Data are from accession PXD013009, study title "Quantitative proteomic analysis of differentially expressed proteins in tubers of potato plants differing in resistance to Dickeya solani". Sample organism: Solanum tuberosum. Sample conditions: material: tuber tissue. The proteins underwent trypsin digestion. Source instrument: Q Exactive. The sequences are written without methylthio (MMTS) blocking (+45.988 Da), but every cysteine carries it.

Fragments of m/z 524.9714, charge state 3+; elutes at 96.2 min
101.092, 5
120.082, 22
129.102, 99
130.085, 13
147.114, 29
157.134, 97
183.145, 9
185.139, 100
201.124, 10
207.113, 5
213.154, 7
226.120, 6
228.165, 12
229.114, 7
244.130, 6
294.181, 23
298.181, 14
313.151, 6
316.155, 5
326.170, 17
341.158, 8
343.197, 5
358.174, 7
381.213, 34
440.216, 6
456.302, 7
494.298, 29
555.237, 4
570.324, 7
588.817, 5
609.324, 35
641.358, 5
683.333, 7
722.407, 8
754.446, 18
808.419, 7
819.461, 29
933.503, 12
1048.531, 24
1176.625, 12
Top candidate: LALVKDNPLDISFK
Confidence: very high
Elemental formula: C73H121N17O21; Share of listed intensity explained: 71%; Bond coverage: 10 of 13; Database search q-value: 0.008; Observed mass: 1571.892 Da; Order not shown by the fragments: L1-V4
Peak assignments:
147.114 → y1
294.181 → y2
381.213 → y3
494.298 → y4
609.324 → y5
722.407 → y6
819.461 → y7
933.503 → y8
1048.531 → y9
1176.625 → y10
588.817 → y10 2+
754.446 → b7
129.102 → y1-H2O
130.085 → y1-NH3
157.134 → a2
201.124 → IS internal
244.130 → KD internal
326.170 → PLD internal
343.197 → VKD internal
358.174 → KDN internal
440.216 → DNPL internal
120.082 → Imm-F